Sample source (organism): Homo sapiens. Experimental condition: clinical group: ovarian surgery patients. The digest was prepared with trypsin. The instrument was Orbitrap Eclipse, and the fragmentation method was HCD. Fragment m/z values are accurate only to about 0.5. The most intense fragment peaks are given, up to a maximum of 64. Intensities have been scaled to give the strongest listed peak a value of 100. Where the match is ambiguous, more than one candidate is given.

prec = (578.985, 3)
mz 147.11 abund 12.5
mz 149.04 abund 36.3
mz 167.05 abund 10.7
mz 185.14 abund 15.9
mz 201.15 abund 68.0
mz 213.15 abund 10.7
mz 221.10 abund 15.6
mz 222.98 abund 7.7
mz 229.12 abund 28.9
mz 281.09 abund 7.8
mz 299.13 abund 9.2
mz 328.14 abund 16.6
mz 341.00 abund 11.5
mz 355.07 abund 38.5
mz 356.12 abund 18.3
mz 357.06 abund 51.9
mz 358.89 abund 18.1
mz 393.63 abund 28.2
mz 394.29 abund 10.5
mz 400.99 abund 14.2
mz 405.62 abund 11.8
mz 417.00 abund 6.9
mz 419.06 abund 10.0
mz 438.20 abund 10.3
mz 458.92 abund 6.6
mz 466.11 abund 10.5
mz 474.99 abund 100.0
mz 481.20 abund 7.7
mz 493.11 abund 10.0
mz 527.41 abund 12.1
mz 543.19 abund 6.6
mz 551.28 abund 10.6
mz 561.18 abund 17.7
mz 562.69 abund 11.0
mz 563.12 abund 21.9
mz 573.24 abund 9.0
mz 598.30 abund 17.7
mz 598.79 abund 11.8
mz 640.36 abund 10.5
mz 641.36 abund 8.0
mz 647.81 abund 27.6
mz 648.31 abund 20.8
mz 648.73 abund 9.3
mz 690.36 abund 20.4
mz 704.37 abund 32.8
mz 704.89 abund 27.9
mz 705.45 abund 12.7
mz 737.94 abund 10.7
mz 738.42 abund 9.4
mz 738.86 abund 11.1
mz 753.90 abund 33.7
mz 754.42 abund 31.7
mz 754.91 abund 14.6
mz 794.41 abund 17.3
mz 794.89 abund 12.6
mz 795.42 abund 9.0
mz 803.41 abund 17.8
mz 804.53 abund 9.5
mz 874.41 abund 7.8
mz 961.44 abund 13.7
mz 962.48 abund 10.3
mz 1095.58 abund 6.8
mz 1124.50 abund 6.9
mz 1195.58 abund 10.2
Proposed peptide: DIVLVAYSALGSQRDK (prob. 99%)
Modifications: none
Intensity explained: 35%
Organism: Homo sapiens
Precursor neutral mass: 1733.933 Da
Stretches of unproven order: D1-I2, G11-D15
Ions assigned:
y1: 147.11
a2: 201.15
b2: 229.12
b3: 328.14
y8++: 438.20
y9++: 481.20
y10++: 563.12
parent-H2O+++: 573.24
y11++: 598.30
y12++: 647.81
y6: 690.36
y13++: 704.37
y14++: 753.90
b15++: 794.89
y7: 803.41
y7 iso1: 804.53
y8: 874.41
y9: 961.44
y9 iso1: 962.48
y10: 1124.50
y11: 1195.58